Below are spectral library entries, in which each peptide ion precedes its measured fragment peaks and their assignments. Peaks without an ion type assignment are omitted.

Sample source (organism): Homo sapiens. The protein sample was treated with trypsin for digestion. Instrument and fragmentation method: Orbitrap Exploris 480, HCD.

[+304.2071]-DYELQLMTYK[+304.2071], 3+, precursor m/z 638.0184
#1 136.076=28.5 [imm. Y]
#2 205.101=2.5 [MT-CO internal]
#3 214.155=2.6 [LQ-CO internal]
#4 215.085=1.9 [MT-H2O internal]
#5 217.137=3.2 [LM-CO internal]
#6 233.095=2.7 [MT internal]
#7 242.150=9.4 [LQ internal]
#8 245.132=1.8 [LM internal]
#9 305.214=9.3 [intact tag]
#10 307.696=1.4 [y2++]
#11 420.241=17.1 [b1]
#12 451.320=44.4 [y1]
#13 535.304=1.4 [y6-H2O++]
#14 555.310=2.6 [a2]
#15 583.305=20.4 [b2]
#16 614.383=23.7 [y2]
#17 684.352=9.0 [a3]
#18 697.423=1.6 [y3-H2O]
#19 712.347=100.0 [b3]
#20 715.431=22.6 [y3]
#21 797.437=5.9 [a4]
#22 825.431=31.4 [b4]
#23 828.460=2.9 [y4-H2O]
#24 846.471=8.1 [y4]
#25 925.495=4.3 [a5]
#26 953.490=27.9 [b5]
#27 959.556=2.8 [y5]
#28 1066.576=2.4 [b6]
Probability: 99%

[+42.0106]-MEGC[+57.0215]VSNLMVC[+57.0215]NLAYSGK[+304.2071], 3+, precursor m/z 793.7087
#1 136.076=70.6 [imm. Y]
#2 146.063=27.3 [a1]
#3 169.061=13.7 [EG-H2O internal]
#4 174.058=46.0 [b1]
#5 184.071=4.3 [SN-H2O internal]
#6 187.071=10.5 [EG internal]
#7 187.108=4.1 [VS internal]
#8 200.139=8.3 [NL-CO internal]
#9 202.082=14.0 [SN internal]
#10 207.113=8.8 [AY-CO internal]
#11 218.059=9.8 [GC[+57.0215] internal]
#12 223.108=6.5 [YS-CO internal]
#13 228.134=13.5 [NL internal]
#14 232.111=5.2 [C[+57.0215]V-CO internal]
#15 235.108=4.7 [AY internal]
#16 245.131=4.2 [LM internal]
#17 251.103=5.0 [YS internal]
#18 260.106=8.1 [C[+57.0215]V internal]
#19 275.081=26.7 [C[+57.0215]N internal]
#20 283.140=3.8 [VSN-H2O internal]
#21 299.171=4.2 [NLA internal]
#22 301.151=4.2 [VSN internal]
#23 303.101=39.6 [b2]
#24 305.214=22.9 [intact tag]
#25 315.166=22.7 [SNL internal]
#26 329.091=13.7 [EGC[+57.0215]-H2O internal]
#27 347.102=12.7 [EGC[+57.0215] internal]
#28 359.175=4.2 [NLM internal]
#29 360.122=31.6 [b3]
#30 374.149=7.6 [VC[+57.0215]N internal]
#31 388.165=21.1 [C[+57.0215]NL internal]
#32 414.234=5.2 [VSNL internal]
#33 446.208=6.8 [SNLM internal]
#34 451.320=59.4 [y1]
#35 459.202=4.8 [C[+57.0215]NLA internal]
#36 487.234=5.5 [VC[+57.0215]NL internal]
#37 508.341=74.1 [y2]
#38 520.153=11.5 [b4]
#39 577.363=4.6 [y3-H2O]
#40 595.373=100.0 [y3]
#41 619.222=6.6 [b5]
#42 706.256=3.9 [b6]
#43 740.428=5.4 [y4-H2O]
#44 758.437=71.4 [y4]
#45 829.474=39.1 [y5]
#46 915.362=3.9 [b8-H2O]
#47 933.379=30.8 [b8]
#48 942.559=6.2 [y6]
#49 1216.630=5.0 [y8]
Probability: 99%

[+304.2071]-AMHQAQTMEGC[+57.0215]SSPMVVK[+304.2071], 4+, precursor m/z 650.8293
#1 110.071=100.0 [imm. H]
#2 305.214=21.1 [intact tag]
#3 386.708=9.7 [b4++]
#4 422.227=9.9 [b5++]
#5 451.319=79.7 [y1]
#6 486.256=16.0 [b6++]
#7 507.291=6.2 [b2]
#8 527.774=23.2 [b7-H2O++]
#9 536.780=18.5 [b7++]
#10 550.388=32.3 [y2]
#11 593.295=6.4 [b8-H2O++]
#12 602.299=7.1 [b8++]
#13 644.346=13.3 [b3]
#14 666.821=15.6 [b9++]
#15 695.331=10.8 [b10++]
#16 772.410=6.8 [b4]
#17 780.496=5.4 [y4]
#18 843.446=5.0 [b5]
Probability: 99%

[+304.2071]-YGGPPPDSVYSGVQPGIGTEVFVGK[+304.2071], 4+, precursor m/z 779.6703
#1 120.081=27.1 [imm. F]
#2 136.076=20.1 [imm. Y]
#3 155.081=10.3 [GP internal]
#4 157.097=2.6 [GV internal]
#5 159.077=1.8 [GT internal]
#6 219.149=8.0 [VF-CO internal]
#7 226.118=1.9 [QP internal]
#8 228.134=2.7 [VQ internal]
#9 244.129=3.3 [SGV internal]
#10 247.144=4.2 [VF internal]
#11 251.103=2.4 [YS internal]
#12 268.166=3.8 [PGI internal]
#13 270.108=3.3 [GTE-H2O internal]
#14 288.119=2.8 [GTE internal]
#15 290.114=4.2 [YSG-H2O internal]
#16 300.119=2.0 [PDS internal]
#17 305.215=5.2 [intact tag]
#18 308.124=2.4 [YSG internal]
#19 310.140=8.4 [PPD internal]
#20 325.187=3.8 [VQP internal]
#21 387.187=2.3 [GTEV internal]
#22 397.172=5.9 [PPDS internal]
#23 407.193=8.4 [PPPD internal]
#24 426.235=2.5 [PGIGT internal]
#25 440.283=4.4 [a1]
#26 451.320=18.0 [y1]
#27 468.278=7.8 [b1]
#28 494.225=3.2 [PPPDS internal]
#29 508.341=89.6 [y2]
#30 525.299=7.2 [b2]
#31 554.325=2.2 [a3]
#32 555.277=9.2 [PGIGTE internal]
#33 582.321=100.0 [b3]
#34 607.410=33.7 [y3]
#35 679.374=20.1 [b4]
#36 704.413=4.7 [y11++]
#37 754.478=24.5 [y4]
#38 853.547=6.1 [y5]
#39 982.588=2.1 [y6]
#40 988.506=10.4 [b7]
#41 1057.527=12.3 [b8-H2O]
#42 1075.539=10.4 [b8]
#43 1140.660=4.2 [y8]
#44 1146.610=3.0 [a9]
#45 1156.598=3.9 [b9-H2O]
#46 1174.607=12.4 [b9]
#47 1337.673=2.4 [b10]
#48 1407.819=2.7 [y11]
#49 1580.792=2.1 [b13]
Probability: 99%

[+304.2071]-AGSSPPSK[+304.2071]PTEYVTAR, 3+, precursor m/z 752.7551
#1 112.087=7.6 [imm. R-NH3]
#2 136.076=5.9 [imm. Y]
#3 158.092=10.7 [y1-NH3]
#4 175.119=59.0 [y1]
#5 229.129=5.3 [y2-NH3]
#6 246.156=11.5 [y2]
#7 305.214=38.1 [intact tag]
#8 310.140=5.3 [PTE-H2O internal]
#9 328.150=7.7 [PTE internal]
#10 330.177=7.0 [y3-NH3]
#11 347.203=13.3 [y3]
#12 348.256=16.0 [a1]
#13 376.251=38.3 [b1]
#14 433.273=16.6 [b2]
#15 446.272=8.9 [y4]
#16 491.213=9.7 [PTEY internal]
#17 492.310=8.5 [a3]
#18 502.295=6.8 [b3-H2O]
#19 520.305=39.2 [b3]
#20 579.342=25.4 [a4]
#21 589.326=27.1 [b4-H2O]
#22 590.281=4.4 [PTEYV internal]
#23 607.337=76.1 [b4]
#24 609.335=43.2 [y5]
#25 617.394=4.6 [PSK[+304.2071] internal]
#26 651.886=4.4 [b8-H2O++]
#27 660.892=26.8 [b8++]
#28 714.447=11.6 [PPSK[+304.2071] internal]
#29 738.374=7.8 [y6]
#30 776.936=13.0 [y11++]
#31 816.953=5.4 [y12-NH3++]
#32 824.464=8.7 [b11++]
#33 825.462=59.7 [y12++]
#34 839.426=7.7 [y7]
#35 868.978=7.4 [y13++]
#36 869.479=8.6 [y13++ M+1]
#37 888.475=5.7 [b7]
#38 919.456=5.3 [y8-NH3]
#39 936.478=100.0 [y8]
#40 941.005=5.8 [y15++]
#41 941.506=8.8 [y15++ M+1]
#42 1368.785=5.6 [y9]
#43 1455.811=10.5 [y10]
#44 1552.866=24.0 [y11]
#45 1649.917=25.0 [y12]
Probability: 99%